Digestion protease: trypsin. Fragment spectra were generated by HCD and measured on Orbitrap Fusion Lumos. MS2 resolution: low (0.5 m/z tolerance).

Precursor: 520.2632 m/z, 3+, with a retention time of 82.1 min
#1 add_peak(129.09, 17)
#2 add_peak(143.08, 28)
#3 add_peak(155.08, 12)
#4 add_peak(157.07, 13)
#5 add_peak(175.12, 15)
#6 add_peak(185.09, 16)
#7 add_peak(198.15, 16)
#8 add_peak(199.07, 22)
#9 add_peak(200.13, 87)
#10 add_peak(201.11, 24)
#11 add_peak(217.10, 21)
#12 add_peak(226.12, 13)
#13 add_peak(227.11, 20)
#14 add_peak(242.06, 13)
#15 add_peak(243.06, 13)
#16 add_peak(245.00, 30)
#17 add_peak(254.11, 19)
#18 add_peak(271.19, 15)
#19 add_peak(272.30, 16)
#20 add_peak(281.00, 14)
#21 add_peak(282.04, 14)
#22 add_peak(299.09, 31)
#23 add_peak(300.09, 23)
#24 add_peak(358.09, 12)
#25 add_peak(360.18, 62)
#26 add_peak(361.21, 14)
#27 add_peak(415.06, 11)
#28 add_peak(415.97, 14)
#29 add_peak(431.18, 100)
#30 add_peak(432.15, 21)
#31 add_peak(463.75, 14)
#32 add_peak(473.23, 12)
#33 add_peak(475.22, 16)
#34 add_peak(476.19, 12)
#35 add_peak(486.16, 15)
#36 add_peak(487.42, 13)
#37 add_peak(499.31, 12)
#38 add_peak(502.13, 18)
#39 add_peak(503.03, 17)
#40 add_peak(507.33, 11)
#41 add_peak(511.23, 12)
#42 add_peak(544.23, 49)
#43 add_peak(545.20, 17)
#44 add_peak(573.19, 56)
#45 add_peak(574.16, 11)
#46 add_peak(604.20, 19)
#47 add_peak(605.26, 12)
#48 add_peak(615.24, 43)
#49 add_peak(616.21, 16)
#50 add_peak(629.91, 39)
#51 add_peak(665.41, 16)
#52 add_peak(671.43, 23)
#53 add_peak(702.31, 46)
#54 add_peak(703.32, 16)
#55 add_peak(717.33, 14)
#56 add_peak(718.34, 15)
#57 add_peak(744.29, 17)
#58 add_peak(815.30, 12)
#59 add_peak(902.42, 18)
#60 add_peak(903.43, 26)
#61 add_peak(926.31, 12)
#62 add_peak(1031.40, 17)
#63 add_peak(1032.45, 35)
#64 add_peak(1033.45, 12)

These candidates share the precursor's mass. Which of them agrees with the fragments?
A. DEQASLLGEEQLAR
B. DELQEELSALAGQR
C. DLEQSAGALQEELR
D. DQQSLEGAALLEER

B.

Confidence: very strong, 99%
Assignments:
175.12,y1
360.18,y3
431.18,y4
544.23,y5
702.31,y7
245.00,b2
358.09,b3
486.16,b4
744.29,b6
157.07,y1-H2O
926.31,b8-H2O
499.31,b9-H2O++
217.10,a2
463.75,b8-H2O++ or y9-H2O++
615.24,b5 or y6
361.21,y3 isotope
432.15,y4 isotope
545.20,y5 isotope
703.32,y7 isotope